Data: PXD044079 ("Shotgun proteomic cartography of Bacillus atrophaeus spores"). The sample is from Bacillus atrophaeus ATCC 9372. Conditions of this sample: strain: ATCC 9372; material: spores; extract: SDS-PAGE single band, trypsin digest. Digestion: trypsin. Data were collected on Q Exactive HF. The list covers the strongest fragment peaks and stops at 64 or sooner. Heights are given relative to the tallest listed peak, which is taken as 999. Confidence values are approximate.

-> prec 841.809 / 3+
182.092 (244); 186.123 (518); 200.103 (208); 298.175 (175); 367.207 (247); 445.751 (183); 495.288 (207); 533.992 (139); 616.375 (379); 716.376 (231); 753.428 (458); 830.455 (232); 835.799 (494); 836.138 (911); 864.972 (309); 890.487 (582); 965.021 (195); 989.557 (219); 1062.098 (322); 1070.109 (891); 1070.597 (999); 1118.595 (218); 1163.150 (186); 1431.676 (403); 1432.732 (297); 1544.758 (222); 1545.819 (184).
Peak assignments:
| m/z | ion |
|---|---|
| 616.375 | y(5) |
| 753.428 | y(6) |
| 890.487 | y(7) |
| 445.751 | y(7)++ |
| 989.557 | y(8) |
| 495.288 | y(8)++ |
| 1118.595 | y(9) |
| 716.376 | y(13)++ |
| 864.972 | y(16)++ |
| 965.021 | y(18)++ |
| 1070.109 | y(20)++ |
| 200.103 | b(2) |
| 298.175 | b(6)++ |
| 182.092 | b(2)-H2O |
| 367.207 | b(4)-H2O |
| 835.799 | precursor-H2O+++ |
| 836.138 | precursor-NH3+++ |
| 186.123 | int. GK |
Possible identities:
1. QAGKPLSIALLGNAAEVHHTLLNR	probable, 90%
Formula: C111H187N35O32
Monoisotopic mass: 2522.4081 Da
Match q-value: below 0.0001
From protein: Urocanate hydratase (hutU, A0ABM5M2R1)
Position in protein: 227-250
Precursor neutral mass: 2522.405 Da